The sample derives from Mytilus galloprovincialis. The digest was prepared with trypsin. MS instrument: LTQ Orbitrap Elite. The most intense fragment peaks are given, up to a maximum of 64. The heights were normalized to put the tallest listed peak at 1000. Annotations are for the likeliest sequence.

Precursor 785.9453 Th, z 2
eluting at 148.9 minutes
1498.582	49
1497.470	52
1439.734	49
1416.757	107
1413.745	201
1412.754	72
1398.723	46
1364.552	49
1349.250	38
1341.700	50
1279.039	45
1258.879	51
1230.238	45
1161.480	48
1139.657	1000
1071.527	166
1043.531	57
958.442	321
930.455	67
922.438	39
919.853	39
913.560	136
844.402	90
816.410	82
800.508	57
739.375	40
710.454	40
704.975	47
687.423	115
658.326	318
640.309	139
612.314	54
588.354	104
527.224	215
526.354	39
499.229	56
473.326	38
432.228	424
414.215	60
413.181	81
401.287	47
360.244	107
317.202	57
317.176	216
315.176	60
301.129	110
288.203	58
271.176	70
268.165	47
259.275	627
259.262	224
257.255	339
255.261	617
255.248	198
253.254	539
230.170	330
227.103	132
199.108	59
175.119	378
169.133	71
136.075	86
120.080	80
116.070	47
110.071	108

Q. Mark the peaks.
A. 175.119 = y1; 288.203 = y2; 401.287 = y3; 913.560 = y7; 1139.657 = y9; 317.202 = b1; 432.228 = b2; 658.326 = b4; 844.402 = b5; 958.442 = b6; 1071.527 = b7; 271.176 = y2-NH3; 710.454 = y6-NH3; 414.215 = b2-H2O; 640.309 = b4-H2O; 816.410 = a5; 930.455 = a6; 1043.531 = a7; 413.181 = internal PEW; 527.224 = internal PEWN; 739.375 = internal PEWNIV; 230.170 = whole tag

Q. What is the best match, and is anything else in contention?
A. [TMT6plex]-SDPEWNIVILR
Conf.: 99%

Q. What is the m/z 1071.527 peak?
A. Peak m/z 1071.527 -> b7: the first 7 residues (SDPEWNI), charge 1+.

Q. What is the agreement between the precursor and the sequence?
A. The deviation from the calculated m/z of 785.9432 is +2.7 ppm.

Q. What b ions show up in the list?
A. b1, b2, b4, b5, b6 and b7.